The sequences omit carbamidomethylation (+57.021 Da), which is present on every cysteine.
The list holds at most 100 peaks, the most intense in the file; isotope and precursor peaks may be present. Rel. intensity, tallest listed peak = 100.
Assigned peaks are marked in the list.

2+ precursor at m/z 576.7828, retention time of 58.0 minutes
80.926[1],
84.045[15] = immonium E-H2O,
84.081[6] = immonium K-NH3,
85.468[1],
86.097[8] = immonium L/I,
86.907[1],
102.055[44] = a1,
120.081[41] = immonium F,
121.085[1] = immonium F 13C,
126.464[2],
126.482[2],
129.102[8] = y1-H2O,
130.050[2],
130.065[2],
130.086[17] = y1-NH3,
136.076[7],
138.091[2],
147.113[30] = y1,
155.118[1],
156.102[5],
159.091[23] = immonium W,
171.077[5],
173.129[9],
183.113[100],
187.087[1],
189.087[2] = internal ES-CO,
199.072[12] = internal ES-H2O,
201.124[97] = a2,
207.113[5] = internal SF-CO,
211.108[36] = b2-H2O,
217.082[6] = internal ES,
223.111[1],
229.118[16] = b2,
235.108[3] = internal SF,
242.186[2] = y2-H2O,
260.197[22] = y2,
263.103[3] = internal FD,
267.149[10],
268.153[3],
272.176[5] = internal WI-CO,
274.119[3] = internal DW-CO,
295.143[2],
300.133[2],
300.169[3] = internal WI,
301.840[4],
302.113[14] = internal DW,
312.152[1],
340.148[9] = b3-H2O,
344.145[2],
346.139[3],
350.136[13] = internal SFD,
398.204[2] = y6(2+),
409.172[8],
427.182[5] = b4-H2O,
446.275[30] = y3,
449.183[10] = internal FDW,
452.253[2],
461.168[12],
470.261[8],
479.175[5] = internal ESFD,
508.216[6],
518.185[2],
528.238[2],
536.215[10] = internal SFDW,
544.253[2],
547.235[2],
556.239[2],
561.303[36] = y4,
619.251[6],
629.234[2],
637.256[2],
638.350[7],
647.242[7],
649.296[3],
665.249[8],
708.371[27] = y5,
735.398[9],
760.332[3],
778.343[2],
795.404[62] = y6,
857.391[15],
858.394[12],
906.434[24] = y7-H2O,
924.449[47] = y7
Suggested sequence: EVESFDWIK
Confidence: firm
Modified residues: none; Calculated monoisotopic mass: 1151.5499 Da; Explained intensity: 71%; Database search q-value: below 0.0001; Source protein: Sorting nexin-4 (SMACR_02936, A0A8S8ZZN3); Residues: 449-457; Neutral mass: 1151.551 Da; Order not fixed by the main ion series: E1-V2

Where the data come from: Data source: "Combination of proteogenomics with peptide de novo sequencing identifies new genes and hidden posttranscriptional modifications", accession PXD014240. Source species: Sordaria macrospora. Proteins were digested with trypsin.